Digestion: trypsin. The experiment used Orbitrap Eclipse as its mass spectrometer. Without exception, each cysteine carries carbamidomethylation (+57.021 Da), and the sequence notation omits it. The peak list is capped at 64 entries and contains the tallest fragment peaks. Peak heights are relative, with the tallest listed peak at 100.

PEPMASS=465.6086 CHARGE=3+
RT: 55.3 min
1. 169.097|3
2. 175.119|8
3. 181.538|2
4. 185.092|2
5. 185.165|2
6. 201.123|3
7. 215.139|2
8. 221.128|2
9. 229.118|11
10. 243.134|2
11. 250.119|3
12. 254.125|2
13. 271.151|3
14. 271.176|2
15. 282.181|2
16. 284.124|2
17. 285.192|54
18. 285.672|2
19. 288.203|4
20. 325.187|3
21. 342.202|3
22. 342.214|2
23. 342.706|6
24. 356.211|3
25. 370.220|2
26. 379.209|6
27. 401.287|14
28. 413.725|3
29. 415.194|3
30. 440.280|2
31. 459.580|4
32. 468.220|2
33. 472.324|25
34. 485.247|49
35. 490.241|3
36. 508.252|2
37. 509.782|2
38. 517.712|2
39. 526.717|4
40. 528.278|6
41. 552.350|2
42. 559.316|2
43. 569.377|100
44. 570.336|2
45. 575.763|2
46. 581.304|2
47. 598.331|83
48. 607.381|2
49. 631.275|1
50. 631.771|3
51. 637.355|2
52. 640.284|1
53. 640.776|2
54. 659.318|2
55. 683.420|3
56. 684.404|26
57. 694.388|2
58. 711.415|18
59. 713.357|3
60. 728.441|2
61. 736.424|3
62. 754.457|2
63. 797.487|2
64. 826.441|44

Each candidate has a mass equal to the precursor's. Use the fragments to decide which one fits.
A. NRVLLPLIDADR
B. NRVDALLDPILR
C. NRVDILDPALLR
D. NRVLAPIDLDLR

Select C (NRVDILDPALLR). b and y ions matched: 3 for A, 6 for B, 17 for C and 4 for D.

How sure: 99%
Peak assignments:
175.119	y1
288.203	y2
401.287	y3
472.324	y4
569.377	y5
285.192	y5²⁺
684.404	y6
342.706	y6²⁺
797.487	y7
271.151	b2
370.220	b3
485.247	b4
598.331	b5
711.415	b6
356.211	b6²⁺
826.441	b7
413.725	b7²⁺
271.176	y2-NH3
552.350	y5-NH3
254.125	b2-NH3
468.220	b4-NH3
581.304	b5-NH3
694.388	b6-NH3
570.336	a5
683.420	a6
169.097	PA internal
201.123	DI-CO internal
229.118	DI internal
282.181	PAL internal
284.124	DPA internal
342.202	DIL internal